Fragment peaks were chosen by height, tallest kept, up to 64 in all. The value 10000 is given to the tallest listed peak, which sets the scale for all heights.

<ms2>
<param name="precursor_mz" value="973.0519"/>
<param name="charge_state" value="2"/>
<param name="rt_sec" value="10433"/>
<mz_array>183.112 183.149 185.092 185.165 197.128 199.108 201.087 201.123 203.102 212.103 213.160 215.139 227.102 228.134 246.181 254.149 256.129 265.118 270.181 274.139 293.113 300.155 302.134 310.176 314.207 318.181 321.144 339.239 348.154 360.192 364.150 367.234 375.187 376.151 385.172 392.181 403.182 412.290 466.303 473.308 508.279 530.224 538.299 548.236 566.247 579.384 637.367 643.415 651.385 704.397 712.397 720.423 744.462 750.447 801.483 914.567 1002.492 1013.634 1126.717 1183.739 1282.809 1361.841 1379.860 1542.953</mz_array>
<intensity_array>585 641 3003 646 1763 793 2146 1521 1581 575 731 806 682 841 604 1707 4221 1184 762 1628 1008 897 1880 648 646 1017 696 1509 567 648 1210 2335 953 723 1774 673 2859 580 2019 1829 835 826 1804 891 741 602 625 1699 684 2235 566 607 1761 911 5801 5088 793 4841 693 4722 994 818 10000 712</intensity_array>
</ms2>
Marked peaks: 246.181 y2 +VK; 473.308 y5 +GGL; 643.415 y7 +GL; 744.462 y8 +T; 801.483 y9 +G; 914.567 y10 +L; 1013.634 y11 +V; 1126.717 y12 +I; 1183.739 y13 +G; 1282.809 y14 +V; 1379.860 y15 +P; 203.102 b2 +TT; 274.139 b3 +A; 403.182 b4 +E; 566.247 b5 +Y; 1361.841 y15-H2O; 185.092 b2-H2O; 256.129 b3-H2O; 385.172 b4-H2O; 548.236 b5-H2O; 375.187 a4; 185.165 int IV-CO; 197.128 int PV; 201.087 int AE; 213.160 int IV; 228.134 int GLG; 254.149 int PVG; 265.118 int EY-CO; 270.181 int VGI; 293.113 int EY; 302.134 int TAE; 360.192 int YPV; 364.150 int AEY; 367.234 int PVGI; 466.303 int PVGIV; 579.384 int PVGIVL
ID: TTAEYPVGIVLGTGLGGLVK, probability 99%
Molecular formula: C89H149N21O27
Explained intensity: 76%
Bonds covered: 14 of 19
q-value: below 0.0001
From protein: Purine nucleoside phosphorylase (deoD, Q8KBH2)
Protein positions: 19-38
Species: Chlorobaculum tepidum
Order not fixed by the main ion series: G14-L15, G16-L18, V19-K20

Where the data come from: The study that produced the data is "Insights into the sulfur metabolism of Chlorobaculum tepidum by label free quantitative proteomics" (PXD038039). Sample organism: Chlorobaculum tepidum TLS. Sample conditions: material: whole cell lysate; time: 20 hours post incubation. The enzyme used for digestion was trypsin. The spectra were recorded with HCD fragmentation.